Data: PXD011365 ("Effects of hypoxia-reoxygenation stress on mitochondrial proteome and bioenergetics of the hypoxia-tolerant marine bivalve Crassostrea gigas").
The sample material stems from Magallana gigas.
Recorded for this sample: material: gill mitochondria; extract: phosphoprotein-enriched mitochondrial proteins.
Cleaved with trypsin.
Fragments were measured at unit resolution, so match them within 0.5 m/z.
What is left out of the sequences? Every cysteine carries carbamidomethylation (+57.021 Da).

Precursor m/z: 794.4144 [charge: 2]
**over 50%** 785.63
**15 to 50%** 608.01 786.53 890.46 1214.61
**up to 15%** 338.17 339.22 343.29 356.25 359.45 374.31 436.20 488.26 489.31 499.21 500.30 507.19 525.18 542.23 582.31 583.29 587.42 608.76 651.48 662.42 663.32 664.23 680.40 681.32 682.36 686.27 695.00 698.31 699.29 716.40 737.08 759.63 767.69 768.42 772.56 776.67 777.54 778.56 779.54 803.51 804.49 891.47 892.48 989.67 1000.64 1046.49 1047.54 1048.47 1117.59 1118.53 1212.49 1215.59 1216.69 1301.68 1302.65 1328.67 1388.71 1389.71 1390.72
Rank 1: QASSPAGVSSEVEVLK [99%]
Modified residues: none
Precursor error: -0.6 ppm
Peak assignments: 356.25 (b4-H2O); 488.26 (y4); 525.18 (b6-NH3); 582.31 (b7-NH3); 583.29 (b7-NH3 13C); 608.01 (y12++); 651.48 (y13++); 680.40 (b8-H2O); 681.32 (b8-NH3); 682.36 (b8-NH3 13C); 698.31 (b8); 716.40 (y6); 768.42 (b9-NH3); 785.63 (prec-H2O++); 803.51 (y7); 804.49 (y7 13C); 890.46 (y8); 891.47 (y8 13C); 989.67 (y9); 1046.49 (y10); 1047.54 (y10 13C); 1214.61 (y12); 1215.59 (y12 13C); 1301.68 (y13); 1302.65 (y13 13C); 1388.71 (y14); 1389.71 (y14 13C)